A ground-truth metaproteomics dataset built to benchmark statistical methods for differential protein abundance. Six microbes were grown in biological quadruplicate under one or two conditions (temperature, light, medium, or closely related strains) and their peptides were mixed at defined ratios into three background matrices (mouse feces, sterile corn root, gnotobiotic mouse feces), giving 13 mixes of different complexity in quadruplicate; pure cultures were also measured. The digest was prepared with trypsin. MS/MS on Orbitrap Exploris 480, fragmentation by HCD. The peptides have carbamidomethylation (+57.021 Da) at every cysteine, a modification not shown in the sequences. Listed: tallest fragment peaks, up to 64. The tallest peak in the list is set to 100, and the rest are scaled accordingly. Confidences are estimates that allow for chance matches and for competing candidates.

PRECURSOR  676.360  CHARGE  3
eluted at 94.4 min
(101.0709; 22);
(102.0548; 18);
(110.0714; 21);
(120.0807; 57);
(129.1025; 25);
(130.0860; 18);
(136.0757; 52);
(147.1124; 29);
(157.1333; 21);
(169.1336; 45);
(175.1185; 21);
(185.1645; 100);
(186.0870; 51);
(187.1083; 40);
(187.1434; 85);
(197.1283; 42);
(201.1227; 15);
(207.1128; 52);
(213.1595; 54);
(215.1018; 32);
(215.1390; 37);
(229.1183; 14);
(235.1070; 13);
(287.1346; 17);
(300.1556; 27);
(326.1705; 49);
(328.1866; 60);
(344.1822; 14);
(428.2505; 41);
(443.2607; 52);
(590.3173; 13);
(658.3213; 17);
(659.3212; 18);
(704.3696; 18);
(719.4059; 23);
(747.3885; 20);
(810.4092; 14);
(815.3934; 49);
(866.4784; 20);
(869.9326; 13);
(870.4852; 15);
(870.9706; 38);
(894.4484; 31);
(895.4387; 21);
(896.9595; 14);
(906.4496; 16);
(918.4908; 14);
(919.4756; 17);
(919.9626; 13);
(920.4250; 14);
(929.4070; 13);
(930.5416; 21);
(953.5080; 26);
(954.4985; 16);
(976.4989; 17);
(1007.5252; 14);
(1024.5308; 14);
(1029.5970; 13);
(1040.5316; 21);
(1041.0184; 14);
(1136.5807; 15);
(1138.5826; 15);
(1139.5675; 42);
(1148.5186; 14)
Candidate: GQTPFTVLQHTISGSGQLR
Assignment confidence: 90%
PTMs: none | Calculated mass: 2026.0596 Da | Bonds covered: 5 of 18 | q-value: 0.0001 | Observed mass: 2026.058 Da
Fragment matches: 120.0807 immonium F; 186.0870 b2; 870.9706 y16^2; 101.0709 immonium Q; 110.0714 immonium H; 175.1185 y1; 704.3696 y7; 287.1346 b3; 954.4985 b9-H2O; 918.4908 y9
Likely interfering peptide: VLDASFYLPAQK/2 at m/z 676.36, with 147.1124 y1; 213.1595 b2; 328.1866 b3; 443.2607 y4; 719.4059 y6; 866.4784 y7; 953.5080 y8; 1139.5675 y10